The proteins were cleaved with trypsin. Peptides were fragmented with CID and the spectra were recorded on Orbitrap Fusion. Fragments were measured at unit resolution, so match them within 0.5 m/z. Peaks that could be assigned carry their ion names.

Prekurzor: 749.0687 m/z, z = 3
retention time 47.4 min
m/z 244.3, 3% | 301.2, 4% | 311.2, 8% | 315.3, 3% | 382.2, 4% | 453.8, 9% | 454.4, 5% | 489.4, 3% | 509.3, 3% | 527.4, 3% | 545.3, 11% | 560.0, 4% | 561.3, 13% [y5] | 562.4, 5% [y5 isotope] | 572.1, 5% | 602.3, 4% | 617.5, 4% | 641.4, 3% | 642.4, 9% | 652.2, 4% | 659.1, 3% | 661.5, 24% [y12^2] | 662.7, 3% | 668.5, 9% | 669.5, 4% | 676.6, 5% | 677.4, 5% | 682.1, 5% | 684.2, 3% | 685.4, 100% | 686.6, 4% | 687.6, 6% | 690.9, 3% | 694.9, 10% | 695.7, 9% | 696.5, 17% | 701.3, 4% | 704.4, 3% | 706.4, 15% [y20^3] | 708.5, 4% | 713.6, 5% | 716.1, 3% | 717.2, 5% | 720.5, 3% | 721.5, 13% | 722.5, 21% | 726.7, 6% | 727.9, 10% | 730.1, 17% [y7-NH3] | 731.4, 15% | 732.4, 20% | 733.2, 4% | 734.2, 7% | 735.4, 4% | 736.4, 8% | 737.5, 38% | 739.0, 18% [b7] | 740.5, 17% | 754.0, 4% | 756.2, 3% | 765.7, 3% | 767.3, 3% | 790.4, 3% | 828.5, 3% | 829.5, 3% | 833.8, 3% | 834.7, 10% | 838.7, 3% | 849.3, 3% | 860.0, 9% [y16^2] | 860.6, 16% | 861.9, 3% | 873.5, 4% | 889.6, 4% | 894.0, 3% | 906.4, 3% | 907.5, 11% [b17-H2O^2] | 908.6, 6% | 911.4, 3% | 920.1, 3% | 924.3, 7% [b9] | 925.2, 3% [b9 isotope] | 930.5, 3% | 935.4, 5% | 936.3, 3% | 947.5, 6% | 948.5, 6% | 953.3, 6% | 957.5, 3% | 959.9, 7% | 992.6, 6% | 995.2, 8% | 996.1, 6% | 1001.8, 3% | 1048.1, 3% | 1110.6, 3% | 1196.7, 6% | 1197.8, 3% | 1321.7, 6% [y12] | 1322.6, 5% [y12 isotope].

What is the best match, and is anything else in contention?
1) QQAAKPDGKPNYSLADFVAPK | 0.99

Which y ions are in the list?
y5, y12, y16 and y20.

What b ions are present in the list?
b7 and b9.